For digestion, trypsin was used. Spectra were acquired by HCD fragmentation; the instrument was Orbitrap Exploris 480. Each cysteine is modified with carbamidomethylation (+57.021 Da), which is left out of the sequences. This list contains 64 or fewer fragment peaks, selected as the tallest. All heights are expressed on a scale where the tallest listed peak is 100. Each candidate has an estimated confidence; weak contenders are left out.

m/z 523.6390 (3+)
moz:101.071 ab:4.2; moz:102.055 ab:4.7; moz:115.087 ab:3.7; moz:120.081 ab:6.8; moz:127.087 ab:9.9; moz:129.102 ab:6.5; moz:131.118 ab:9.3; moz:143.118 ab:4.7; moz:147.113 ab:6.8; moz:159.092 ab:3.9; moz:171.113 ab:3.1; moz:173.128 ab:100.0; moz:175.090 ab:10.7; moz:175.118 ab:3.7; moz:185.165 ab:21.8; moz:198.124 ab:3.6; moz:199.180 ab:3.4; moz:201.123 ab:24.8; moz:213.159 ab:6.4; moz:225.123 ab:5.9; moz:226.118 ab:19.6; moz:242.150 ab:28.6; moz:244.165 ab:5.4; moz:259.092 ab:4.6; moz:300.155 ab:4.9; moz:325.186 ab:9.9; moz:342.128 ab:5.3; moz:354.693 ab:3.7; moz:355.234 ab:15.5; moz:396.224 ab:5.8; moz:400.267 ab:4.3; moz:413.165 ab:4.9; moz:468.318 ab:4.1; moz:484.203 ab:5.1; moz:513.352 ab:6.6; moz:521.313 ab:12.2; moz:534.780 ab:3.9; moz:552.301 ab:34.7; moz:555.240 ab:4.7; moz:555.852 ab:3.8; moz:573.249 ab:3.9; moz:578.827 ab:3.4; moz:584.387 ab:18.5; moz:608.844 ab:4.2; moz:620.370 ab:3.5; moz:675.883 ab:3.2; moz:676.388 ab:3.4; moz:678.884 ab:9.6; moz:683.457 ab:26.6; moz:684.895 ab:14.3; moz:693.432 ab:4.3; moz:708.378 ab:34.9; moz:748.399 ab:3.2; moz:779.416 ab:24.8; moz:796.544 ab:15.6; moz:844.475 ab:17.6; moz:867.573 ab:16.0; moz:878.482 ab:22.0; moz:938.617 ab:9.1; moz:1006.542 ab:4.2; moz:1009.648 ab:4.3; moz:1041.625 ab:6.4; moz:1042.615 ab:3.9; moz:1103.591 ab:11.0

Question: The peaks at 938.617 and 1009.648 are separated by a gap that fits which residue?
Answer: With a residue mass of 71.037, alanine (A) matches the gap of 71.031.

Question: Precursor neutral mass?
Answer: 1567.895 Da; that is (m/z − 1.00728) times 3.

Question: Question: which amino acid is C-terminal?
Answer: K, that is, lysine.

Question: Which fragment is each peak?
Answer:
102.055: imm(E)
129.102: y1-H2O
147.113: y1
173.128: a2
201.123: b2
244.165: y2
355.234: internal AAIV
400.267: y3
513.352: y4
555.852: y11(2+)
584.387: y5
620.370: y12(2+)
675.883: y13-H2O(2+)
676.388: y13-NH3(2+)
683.457: y6
684.895: y13(2+)
796.544: y7
867.573: y8
938.617: y9
1009.648: y10

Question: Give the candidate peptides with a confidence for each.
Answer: SIEETAAAIVALRPK
Conf.: very strong

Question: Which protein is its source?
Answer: Putative pyruvate, phosphate dikinase regulatory protein (RL0001, Q1MNF6, Rhizobium johnstonii), residues 257 to 271 (other genes whose proteins hold it: 1).

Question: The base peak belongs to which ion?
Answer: The peak at m/z 173.128 is the ion a2, which here means the first 2 residues (SI), charge 1+, minus CO.

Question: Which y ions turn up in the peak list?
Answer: y1, y2, y3, y4, y5, y6, y7, y8, y9, y10, y11, y12 and y13.

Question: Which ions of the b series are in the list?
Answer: b2.